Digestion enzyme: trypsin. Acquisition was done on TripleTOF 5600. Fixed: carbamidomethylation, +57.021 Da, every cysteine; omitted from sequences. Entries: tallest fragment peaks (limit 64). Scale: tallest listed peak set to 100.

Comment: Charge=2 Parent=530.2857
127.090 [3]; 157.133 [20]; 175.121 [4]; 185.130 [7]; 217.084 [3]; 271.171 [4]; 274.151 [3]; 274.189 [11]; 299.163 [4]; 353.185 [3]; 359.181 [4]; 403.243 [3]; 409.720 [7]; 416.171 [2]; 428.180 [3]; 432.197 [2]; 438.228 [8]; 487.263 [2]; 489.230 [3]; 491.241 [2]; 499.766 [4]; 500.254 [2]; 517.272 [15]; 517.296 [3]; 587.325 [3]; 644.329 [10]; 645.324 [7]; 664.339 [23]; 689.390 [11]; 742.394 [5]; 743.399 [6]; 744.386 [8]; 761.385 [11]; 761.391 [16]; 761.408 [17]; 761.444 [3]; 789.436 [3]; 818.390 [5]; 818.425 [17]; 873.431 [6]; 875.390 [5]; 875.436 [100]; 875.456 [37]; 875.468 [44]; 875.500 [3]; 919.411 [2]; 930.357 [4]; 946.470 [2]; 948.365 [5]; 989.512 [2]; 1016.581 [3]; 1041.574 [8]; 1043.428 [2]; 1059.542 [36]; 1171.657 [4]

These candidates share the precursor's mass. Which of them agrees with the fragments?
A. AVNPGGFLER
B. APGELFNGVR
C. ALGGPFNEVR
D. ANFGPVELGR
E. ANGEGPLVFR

C, which is ALGGPFNEVR.

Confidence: almost certain, 99%
Identified fragments:
175.121 y1
274.189 y2
517.272 y4
664.339 y5
761.391 y6
818.425 y7
875.436 y8
438.228 y8^2
185.130 b2
500.254 y4-NH3
157.133 a2